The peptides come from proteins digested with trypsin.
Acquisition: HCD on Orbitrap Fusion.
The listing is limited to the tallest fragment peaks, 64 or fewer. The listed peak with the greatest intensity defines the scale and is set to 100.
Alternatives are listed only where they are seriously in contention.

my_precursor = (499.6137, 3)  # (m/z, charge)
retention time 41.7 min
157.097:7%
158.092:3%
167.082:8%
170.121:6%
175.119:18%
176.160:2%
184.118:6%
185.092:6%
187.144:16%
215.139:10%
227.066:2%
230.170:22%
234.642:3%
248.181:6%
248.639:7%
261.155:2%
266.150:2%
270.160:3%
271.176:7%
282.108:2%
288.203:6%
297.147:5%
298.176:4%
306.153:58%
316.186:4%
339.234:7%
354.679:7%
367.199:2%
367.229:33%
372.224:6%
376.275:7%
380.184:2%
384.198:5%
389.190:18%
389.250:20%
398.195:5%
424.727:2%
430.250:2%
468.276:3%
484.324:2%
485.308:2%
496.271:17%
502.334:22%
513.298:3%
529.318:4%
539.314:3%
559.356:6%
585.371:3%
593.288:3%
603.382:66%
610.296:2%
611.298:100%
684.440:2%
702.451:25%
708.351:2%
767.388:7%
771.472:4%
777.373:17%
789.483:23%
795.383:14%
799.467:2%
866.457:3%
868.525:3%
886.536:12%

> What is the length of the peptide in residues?
11 amino acid residues.

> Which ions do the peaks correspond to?
mz,ion
157.097,internal PS-CO
158.092,y1-NH3
167.082,internal PS-H2O
175.119,y1
184.118,b1²⁺
185.092,internal PS
187.144,internal TL-CO
215.139,internal TL
230.170,cleaved tag
248.639,b2²⁺
271.176,y2-NH3
288.203,y2
297.147,b3-H2O²⁺
298.176,internal TLT-H2O
306.153,b3²⁺
316.186,internal TLT
339.234,a1
354.679,b4²⁺
367.229,b1
372.224,y3-NH3
389.190,b5-H2O²⁺
389.250,y3
398.195,b5²⁺
468.276,a2
484.324,y4-H2O
485.308,y4-NH3
496.271,b2
502.334,y4
585.371,y5-H2O
593.288,b3-H2O
603.382,y5
611.298,b3
684.440,y6-H2O
702.451,y6
708.351,b4
767.388,a5
771.472,y7-H2O
777.373,b5-H2O
789.483,y7
795.383,b5
868.525,y8-H2O
886.536,y8

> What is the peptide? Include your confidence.
  [+229.1629]-HEDPSVTLTIR - firm

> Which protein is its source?
Mushroom-body expressed, isoform K (mub, M9NEH9), residues 17 to 27.

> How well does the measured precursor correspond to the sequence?
Theory gives m/z 499.6139; the error is then -0.3 ppm.

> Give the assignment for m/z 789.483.
m/z 789.483 is due to y7, that is, the last 7 residues (SVTLTIR), charge 1+.